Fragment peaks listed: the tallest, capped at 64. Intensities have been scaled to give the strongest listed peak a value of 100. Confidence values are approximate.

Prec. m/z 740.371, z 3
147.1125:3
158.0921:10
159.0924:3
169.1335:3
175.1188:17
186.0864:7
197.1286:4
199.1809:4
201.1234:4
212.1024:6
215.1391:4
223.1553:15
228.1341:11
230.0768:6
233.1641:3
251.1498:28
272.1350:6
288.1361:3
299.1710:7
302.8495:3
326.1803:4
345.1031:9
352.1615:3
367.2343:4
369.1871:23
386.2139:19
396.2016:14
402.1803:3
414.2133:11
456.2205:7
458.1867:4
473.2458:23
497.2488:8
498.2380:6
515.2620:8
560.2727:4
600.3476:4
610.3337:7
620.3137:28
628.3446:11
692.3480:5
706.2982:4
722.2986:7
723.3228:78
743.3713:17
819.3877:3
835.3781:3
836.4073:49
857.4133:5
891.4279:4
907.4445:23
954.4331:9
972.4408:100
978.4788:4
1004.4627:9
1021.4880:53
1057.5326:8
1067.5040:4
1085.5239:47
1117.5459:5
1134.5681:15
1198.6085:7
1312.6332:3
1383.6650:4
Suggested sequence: HLYTLDGGDIINALCFSPNR (prob. 0.99)
Modified residues: none; Chemical formula: C98H151N27O30S; Explained intensity: 90%; Bond coverage: 16 of 19; Source protein: Small ribosomal subunit protein RACK1 (RACK1, P63244); Residues: 226-245; Precursor neutral mass: 2218.091 Da
Peak annotations:
  175.1188 y1+
  386.2139 y3+
  473.2458 y4+
  620.3137 y5+
  723.3228 y6+
  836.4073 y7+
  907.4445 y8+
  1021.4880 y9+
  1134.5681 y10+
  251.1498 b2+
  414.2133 b3+
  515.2620 b4+
  628.3446 b5+
  743.3713 b6+
  857.4133 b8+
  972.4408 b9+
  1085.5239 b10+
  1198.6085 b11+
  692.3480 b13++
  158.0921 y1-NH3+
  272.1350 y2-NH3+
  369.1871 y3-NH3+
  456.2205 y4-NH3+
  706.2982 y6-NH3+
  819.3877 y7-NH3+
  1004.4627 y9-NH3+
  1117.5459 y10-NH3+
  396.2016 b3-H2O+
  497.2488 b4-H2O+
  610.3337 b5-H2O+
  954.4331 b9-H2O+
  223.1553 a2+
  600.3476 a5+
  1057.5326 a10+
  186.0864 internal NA
  197.1286 internal TL-H2O
  212.1024 internal PN
  215.1391 internal TL
  228.1341 internal IN
  230.0768 internal DGG
  288.1361 internal ALC
  299.1710 internal INA
  345.1031 internal DGGD
  402.1803 internal NALC

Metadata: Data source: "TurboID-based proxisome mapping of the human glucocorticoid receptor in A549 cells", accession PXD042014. Organism(s): Homo sapiens. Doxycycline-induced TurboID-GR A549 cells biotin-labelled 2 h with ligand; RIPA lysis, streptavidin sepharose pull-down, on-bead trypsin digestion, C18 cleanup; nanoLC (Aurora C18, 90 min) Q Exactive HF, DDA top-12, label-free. Sample conditions: strain: A549; material: cells; extract: streptavidin pull-down of biotinylated proteins. Digest: trypsin. Instrument: Q Exactive HF, HCD.